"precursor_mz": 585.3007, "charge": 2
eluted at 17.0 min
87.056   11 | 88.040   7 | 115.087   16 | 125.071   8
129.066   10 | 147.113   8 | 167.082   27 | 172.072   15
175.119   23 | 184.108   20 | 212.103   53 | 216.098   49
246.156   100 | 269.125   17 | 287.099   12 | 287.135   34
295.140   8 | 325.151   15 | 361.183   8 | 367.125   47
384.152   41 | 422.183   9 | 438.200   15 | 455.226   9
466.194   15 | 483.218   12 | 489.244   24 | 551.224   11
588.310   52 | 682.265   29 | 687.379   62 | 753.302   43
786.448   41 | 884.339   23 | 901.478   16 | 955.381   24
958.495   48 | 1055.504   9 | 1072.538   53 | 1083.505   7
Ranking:
1. PNGDVVVQDAR: firm
PTMs: none; Monoisotopic mass: 1168.5836 Da; Bond coverage: 10 of 10; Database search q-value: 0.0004; Observed mass: 1168.587 Da; Order taken from the database: none
Fragment ions:
m/z 246.156: y2
m/z 687.379: y6
m/z 1072.538: y10
m/z 212.103: b2
m/z 588.310: y5
m/z 958.495: y9
m/z 367.125: b4-NH3
m/z 384.152: b4
m/z 786.448: y7
m/z 489.244: y4
m/z 175.119: y1
m/z 184.108: a2
m/z 269.125: b3
m/z 901.478: y8
m/z 466.194: b5-NH3
m/z 172.072: int. NG
m/z 483.218: b5
m/z 287.099: int. NGD
m/z 87.056: imm. N
m/z 455.226: a5
m/z 1055.504: y10-NH3
m/z 361.183: y3
m/z 88.040: imm. D

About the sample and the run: Digestion enzyme: trypsin. Precursors were fragmented using HCD.